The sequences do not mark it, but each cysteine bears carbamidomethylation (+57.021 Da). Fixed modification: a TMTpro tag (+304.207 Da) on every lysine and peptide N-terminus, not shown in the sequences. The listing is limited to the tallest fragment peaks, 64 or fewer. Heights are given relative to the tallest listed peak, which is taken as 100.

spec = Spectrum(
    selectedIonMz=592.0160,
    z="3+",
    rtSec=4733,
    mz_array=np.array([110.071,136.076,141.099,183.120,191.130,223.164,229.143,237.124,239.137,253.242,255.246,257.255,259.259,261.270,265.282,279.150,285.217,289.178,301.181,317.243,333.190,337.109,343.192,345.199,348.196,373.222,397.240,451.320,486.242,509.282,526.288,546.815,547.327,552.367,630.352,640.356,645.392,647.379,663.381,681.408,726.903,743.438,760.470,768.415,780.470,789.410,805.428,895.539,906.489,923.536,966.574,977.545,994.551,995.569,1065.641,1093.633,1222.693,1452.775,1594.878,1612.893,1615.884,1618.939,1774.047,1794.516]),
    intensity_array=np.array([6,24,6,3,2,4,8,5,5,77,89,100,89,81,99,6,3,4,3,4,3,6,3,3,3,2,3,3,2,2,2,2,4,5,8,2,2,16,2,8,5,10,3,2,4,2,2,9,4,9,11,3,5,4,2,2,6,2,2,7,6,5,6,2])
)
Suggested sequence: RADLYAVETK, 90%
Error: -1.1 ppm | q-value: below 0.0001 | Protein: Omega-amidase NIT2 (Nit2, A0A9J7GYQ6) | Residues: 285-294
Peak labels: y1 at 451.320 | y2 at 552.367 | y3 at 681.408 | y4 at 780.470 | b3 at 647.379 | b4 at 760.470 | b5 at 923.536 | b6 at 994.551 | b7 at 1093.633 | b7++ at 547.327 | b8 at 1222.693 | b3-NH3 at 630.352 | b4-NH3 at 743.438 | b5-NH3 at 906.489 | b6-NH3 at 977.545 | a6 at 966.574 | a7 at 1065.641 | p at 1774.047 | Y immonium at 136.076

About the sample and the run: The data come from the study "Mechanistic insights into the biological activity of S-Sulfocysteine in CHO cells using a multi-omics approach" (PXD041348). Sample origin: Cricetulus griseus. Sample details: run type: fraction series; strain: CHO-K1 GS; material: cells; extract: tryptic peptides, high pH reversed-phase fraction; fraction: fraction 3. The proteins were cleaved with trypsin. Measurements were performed with timsTOF Pro as the instrument.